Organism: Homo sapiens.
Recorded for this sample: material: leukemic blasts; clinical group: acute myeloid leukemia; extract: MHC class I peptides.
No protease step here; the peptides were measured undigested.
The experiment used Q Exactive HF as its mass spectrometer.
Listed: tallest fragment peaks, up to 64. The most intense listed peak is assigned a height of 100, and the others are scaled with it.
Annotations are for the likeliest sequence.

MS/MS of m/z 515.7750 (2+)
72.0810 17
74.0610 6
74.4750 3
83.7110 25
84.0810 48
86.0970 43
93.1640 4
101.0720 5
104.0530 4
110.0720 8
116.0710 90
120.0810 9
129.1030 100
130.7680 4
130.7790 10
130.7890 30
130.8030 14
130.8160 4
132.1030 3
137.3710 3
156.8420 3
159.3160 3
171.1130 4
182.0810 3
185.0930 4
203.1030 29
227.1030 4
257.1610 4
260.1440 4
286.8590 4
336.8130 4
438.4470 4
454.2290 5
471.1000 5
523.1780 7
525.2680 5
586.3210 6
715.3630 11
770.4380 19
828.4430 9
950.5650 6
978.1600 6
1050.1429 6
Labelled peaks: 116.07 -> y1, 203.10 -> y2, 257.16 -> b2, 586.32 -> b5, 715.36 -> b6, 828.44 -> b7, 185.09 -> y2-H2O, 74.06 -> T immonium, 84.08 -> K-NH3 immonium, 86.10 -> L/I immonium, 101.07 -> Q immonium
Best hit: KQTDLELSP, probability 99%
Mods: none
Chemical formula: C44H75N11O17
Monoisotopic mass: 1029.5342 Da
Intensity explained: 43%
Bonds covered: 5 of 8
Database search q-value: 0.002
Measured neutral mass: 1029.535 Da